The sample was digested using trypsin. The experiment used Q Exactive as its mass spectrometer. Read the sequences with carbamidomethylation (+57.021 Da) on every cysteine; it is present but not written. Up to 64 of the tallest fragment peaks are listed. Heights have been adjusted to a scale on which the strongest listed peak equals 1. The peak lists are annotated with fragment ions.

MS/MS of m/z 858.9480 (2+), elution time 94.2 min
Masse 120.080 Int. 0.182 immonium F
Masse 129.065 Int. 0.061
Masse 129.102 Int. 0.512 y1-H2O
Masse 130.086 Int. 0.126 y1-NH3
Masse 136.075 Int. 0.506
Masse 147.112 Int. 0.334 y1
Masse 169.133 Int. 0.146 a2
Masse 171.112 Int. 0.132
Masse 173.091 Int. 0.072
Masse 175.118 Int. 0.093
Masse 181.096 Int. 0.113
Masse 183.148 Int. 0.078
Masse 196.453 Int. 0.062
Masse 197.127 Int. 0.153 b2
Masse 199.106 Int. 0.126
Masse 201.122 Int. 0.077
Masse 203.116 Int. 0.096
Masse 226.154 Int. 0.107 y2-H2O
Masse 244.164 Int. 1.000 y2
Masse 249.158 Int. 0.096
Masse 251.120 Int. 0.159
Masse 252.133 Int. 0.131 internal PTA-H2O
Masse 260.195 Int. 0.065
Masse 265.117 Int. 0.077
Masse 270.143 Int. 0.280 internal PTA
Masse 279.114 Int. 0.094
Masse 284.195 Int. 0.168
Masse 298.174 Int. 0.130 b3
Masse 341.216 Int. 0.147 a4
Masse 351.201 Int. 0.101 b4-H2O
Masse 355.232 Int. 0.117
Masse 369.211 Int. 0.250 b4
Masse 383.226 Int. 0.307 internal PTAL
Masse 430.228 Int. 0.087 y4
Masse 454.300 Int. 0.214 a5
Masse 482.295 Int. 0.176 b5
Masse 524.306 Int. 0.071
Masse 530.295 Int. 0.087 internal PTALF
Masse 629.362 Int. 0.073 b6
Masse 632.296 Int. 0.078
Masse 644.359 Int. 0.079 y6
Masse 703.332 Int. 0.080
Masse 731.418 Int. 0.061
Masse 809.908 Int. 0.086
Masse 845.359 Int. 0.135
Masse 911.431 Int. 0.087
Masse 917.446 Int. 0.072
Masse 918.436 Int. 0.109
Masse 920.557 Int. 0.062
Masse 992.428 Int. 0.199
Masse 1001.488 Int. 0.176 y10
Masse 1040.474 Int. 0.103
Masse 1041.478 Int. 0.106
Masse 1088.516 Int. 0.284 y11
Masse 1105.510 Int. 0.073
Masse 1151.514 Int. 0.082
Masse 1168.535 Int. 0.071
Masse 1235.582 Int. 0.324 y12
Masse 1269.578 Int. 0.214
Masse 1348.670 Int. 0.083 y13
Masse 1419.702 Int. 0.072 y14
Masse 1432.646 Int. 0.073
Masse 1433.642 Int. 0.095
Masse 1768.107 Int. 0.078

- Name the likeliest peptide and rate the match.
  {"VPTALFSGGQDTLADPK": "confident"}